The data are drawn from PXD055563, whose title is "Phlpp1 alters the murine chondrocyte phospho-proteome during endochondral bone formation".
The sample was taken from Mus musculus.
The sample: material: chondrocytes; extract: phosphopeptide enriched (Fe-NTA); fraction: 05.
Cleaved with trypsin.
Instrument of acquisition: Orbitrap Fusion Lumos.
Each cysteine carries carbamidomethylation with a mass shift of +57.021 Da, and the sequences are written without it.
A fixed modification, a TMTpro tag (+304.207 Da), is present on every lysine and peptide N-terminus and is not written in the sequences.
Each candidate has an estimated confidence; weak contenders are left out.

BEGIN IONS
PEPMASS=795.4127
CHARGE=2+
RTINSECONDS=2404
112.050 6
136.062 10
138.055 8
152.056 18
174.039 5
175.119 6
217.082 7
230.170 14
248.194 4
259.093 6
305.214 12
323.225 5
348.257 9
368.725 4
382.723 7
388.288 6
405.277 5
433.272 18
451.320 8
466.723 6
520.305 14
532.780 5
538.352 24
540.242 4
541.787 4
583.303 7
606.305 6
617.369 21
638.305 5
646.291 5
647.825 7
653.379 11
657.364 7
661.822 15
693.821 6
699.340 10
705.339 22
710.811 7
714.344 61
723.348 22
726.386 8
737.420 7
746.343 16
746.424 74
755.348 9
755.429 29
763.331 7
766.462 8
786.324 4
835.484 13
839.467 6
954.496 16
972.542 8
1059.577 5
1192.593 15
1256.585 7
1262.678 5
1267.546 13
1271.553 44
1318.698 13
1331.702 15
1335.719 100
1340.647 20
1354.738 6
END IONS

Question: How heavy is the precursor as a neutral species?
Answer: (m/z − 1.00728) × 2 = 1588.811 Da.

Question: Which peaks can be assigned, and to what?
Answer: y1 (451.320) | y2 (538.352) | y3 (653.379) | y4 (766.462) | b1 (433.272) | b2 (520.305) | b3 (657.364) | y5-H3PO4 (835.484) | y6-H3PO4 (972.542) | y7-H3PO4 (1059.577) | b4-H3PO4 (726.386) | b5-H3PO4 (839.467) | b6-H3PO4 (954.496) | a1 (405.277) | parent-H3PO4++ (746.424) | cleaved tag (305.214)

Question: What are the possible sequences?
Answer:
1. QSHS[+79.9663]LDSK (confidence 99%)